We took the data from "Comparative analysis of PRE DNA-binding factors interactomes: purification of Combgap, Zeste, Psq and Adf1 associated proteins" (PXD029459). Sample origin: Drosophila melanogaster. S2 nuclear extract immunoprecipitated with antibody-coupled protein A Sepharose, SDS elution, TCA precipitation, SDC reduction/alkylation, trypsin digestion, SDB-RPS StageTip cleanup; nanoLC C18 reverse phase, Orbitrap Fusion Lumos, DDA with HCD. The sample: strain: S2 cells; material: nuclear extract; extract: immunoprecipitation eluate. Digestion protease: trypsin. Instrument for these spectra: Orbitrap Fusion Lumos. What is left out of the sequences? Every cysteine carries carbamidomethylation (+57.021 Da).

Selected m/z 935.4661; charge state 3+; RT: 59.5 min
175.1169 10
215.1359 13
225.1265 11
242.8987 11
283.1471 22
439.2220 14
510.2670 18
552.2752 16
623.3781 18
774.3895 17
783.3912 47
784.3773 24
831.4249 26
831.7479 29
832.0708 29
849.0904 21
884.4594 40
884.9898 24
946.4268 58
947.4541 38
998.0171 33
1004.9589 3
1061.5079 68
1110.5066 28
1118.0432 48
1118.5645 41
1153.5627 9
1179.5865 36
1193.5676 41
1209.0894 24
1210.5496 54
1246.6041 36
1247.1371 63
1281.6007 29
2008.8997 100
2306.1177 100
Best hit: ELQQALIDDINDEKPYNEITSDIK
Certainty: highly likely, 90%
Competing matches: none in contention
Theoretical neutral mass: 2803.3763 Da; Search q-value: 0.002; Source protein: Protein krasavietz (kra, Q9VNE2); Protein positions: 257-280; Organism: Drosophila melanogaster; Measured neutral mass: 2803.376 Da
Assignments: a2 215.1359 | b2-H2O 225.1265 | b5-H2O 552.2752 | y16 2+ 947.4541 | y17 2+ 1004.9589 | y18 2+ 1061.5079 | y19 2+ 1118.0432 | y20 2+ 1153.5627 | y10 1179.5865 | y21-NH3 2+ 1209.0894 | y22 2+ 1281.6007 | y17 2008.8997 | y20 2306.1177